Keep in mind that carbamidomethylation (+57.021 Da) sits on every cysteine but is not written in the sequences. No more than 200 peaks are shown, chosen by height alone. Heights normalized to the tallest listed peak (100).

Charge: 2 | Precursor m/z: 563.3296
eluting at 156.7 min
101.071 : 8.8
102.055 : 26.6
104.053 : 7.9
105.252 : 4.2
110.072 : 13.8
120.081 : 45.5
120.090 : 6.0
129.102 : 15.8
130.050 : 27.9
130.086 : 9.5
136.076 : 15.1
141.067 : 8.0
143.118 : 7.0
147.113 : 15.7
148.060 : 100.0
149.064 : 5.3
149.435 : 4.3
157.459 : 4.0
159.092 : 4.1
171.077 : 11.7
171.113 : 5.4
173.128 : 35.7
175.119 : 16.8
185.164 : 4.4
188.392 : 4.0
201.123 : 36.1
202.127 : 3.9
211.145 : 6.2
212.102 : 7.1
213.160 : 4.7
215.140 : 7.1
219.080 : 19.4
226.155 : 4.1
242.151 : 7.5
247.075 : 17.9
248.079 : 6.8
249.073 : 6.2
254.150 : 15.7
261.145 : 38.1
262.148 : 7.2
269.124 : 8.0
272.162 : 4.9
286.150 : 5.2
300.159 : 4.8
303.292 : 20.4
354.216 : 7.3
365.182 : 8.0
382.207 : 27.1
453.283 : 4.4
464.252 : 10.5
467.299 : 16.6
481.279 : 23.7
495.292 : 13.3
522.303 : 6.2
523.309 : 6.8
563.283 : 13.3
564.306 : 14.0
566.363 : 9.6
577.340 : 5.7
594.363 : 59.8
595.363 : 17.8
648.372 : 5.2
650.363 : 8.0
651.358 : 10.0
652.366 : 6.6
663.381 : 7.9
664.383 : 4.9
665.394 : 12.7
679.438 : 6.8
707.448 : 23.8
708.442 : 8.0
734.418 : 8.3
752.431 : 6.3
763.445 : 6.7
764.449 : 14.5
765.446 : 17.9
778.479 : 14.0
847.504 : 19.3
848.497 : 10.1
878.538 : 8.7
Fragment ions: imm E 102.055 | y1-H2O+ 130.050 | y1+ 148.060 | y1+ iso1 149.064 | b2+ 211.145 | internal IAS-H2O 254.150 | y2+ 261.145 | y2+ iso1 262.148 | internal PNG 269.124 | internal IAS 272.162 | a4+ 354.216 | b4-NH3+ 365.182 | b4+ 382.207 | a5+ 467.299 | internal PNGLV 481.279 | b5+ 495.292 | a6+ 566.363 | b6-NH3+ 577.340 | b6+ 594.363 | b6+ iso1 595.363 | b7+ 707.448 | b8+ 778.479 | b9-H2O+ 847.504
Peptide call: LPNGLVIASLE (confidence 0.99)
Backbone bonds with an ion: 8 of 10
Protein: Cytochrome b-c1 complex subunit 2, mitochondrial (UQCRC2, P22695)
Taxon: Homo sapiens
Residues whose order the peaks leave open: L1-P2, N3-G4

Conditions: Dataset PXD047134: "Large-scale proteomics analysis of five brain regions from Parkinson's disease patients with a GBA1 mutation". Derived from Homo sapiens. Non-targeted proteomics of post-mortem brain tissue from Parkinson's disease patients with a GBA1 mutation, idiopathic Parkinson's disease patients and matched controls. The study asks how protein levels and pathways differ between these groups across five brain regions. Proteins were proteolysed with trypsin. Measured on Q Exactive HF (HCD).